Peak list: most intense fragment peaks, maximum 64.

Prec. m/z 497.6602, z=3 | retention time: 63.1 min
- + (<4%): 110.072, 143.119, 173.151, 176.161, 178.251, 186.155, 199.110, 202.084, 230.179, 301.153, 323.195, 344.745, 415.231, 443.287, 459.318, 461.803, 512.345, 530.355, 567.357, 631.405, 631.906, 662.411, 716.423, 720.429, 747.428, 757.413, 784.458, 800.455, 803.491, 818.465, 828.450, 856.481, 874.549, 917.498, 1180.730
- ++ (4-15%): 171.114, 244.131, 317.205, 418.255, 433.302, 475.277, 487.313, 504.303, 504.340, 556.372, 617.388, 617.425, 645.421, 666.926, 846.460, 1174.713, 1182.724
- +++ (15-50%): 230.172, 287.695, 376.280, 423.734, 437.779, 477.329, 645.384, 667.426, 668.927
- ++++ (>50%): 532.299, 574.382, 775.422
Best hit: [TMT6plex]-TK[TMT6plex]ADLAGK[TMT6plex]
Assignment confidence: 80%
Close rivals: [TMT6plex]-TK[TMT6plex]GEIQK[TMT6plex] (10%)
The fragments do not clearly separate these candidates.
Ions assigned, assuming the first: 376.280 (y1 +K[TMT6plex]), 433.302 (y2 +G), 504.340 (y3 +A), 617.425 (y4 +L), 803.491 (y6 +AD), 344.745 (b2^2+ +[TMT6plex]-TK[TMT6plex]), 874.549 (b4 +AD), 437.779 (b4^2+), 487.313 (y3-NH3), 230.172 (cleaved tag)

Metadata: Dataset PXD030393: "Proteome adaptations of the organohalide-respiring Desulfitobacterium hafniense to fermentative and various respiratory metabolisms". The analysed material came from Desulfitobacterium hafniense DCB-2. Experimental condition: strain: DCB-2; material: cells; extract: OFF-Gel peptide fraction; fraction: 11. Digestion: trypsin. Recorded with HCD fragmentation (instrument: Orbitrap Fusion Lumos).